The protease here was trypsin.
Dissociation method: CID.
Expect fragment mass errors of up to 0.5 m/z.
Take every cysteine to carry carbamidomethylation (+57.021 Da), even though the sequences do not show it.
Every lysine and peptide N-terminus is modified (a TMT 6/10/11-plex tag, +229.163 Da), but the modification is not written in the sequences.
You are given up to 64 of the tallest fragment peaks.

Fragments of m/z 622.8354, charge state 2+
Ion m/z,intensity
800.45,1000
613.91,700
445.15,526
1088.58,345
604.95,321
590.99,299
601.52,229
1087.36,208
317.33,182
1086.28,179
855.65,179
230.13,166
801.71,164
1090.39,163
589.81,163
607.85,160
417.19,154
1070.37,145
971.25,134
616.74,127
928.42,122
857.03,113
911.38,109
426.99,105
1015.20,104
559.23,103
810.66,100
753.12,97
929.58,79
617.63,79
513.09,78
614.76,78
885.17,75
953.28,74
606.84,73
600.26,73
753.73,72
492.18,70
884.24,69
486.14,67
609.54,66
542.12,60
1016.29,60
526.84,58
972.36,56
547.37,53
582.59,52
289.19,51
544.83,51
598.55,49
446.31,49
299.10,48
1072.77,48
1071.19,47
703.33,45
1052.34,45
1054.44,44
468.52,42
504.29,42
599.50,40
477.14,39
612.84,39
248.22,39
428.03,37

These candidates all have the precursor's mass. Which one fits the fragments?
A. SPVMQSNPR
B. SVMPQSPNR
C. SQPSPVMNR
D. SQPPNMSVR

SQPPNMSVR, candidate D.

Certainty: 99%
Peaks accounted for:
289.19 a1
317.33 b1
417.19 a2
426.99 b2-H2O
445.15 b2
446.31 b2 M+1
492.18 y4
542.12 b3
613.91 precursor-H2O++
703.33 y6
753.12 b5
800.45 y7
884.24 b6
911.38 y8-NH3
928.42 y8
929.58 y8 M+1
953.28 b7-H2O
971.25 b7
972.36 b7 M+1
1052.34 b8-H2O
1070.37 b8
1071.19 b8 M+1